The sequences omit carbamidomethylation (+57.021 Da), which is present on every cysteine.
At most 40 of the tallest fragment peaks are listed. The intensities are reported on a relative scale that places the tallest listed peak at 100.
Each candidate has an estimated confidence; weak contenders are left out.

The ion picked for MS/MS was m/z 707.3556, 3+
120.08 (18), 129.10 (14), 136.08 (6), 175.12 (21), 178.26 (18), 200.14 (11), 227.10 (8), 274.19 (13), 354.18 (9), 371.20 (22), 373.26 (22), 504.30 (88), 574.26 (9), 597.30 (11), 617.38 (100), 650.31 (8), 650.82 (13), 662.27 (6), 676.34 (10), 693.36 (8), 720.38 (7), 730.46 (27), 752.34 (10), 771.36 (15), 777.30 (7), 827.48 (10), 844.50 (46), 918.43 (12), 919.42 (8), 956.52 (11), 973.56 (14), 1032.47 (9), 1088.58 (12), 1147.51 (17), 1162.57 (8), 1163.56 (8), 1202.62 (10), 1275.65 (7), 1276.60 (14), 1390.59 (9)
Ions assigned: 120.08 (b3-H2O++) | 175.12 (y1) | 200.14 (b2) | 227.10 (int PE) | 274.19 (y2) | 354.18 (b4-NH3) | 371.20 (b4) | 373.26 (y3) | 504.30 (y4) | 574.26 (b11++) | 597.30 (b6) | 617.38 (y5) | 730.46 (y6) | 752.34 (b14++) | 771.36 (b8) | 827.48 (y7-NH3) | 844.50 (y7) | 918.43 (b9) | 956.52 (y8-NH3) | 973.56 (y8) | 1032.47 (b10) | 1088.58 (y9) | 1147.51 (b11) | 1202.62 (y10) | 1390.59 (b13)
Ranking:
1. AKGNPESSFNDENLLMVVR - good
Mass error: +3.8 ppm
Bonds covered: 14 of 18
Observed mass: 2119.045 Da
Residues whose order the peaks leave open: A1-K2, G3-N4, P5-E6

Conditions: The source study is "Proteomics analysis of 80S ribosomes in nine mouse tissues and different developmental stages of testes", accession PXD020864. Sample: Mus musculus. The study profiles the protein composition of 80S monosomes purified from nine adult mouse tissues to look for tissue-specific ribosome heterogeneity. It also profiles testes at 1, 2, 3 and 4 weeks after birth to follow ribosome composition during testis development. The protease here was trypsin. MS/MS on Orbitrap Fusion Lumos, fragmentation by HCD.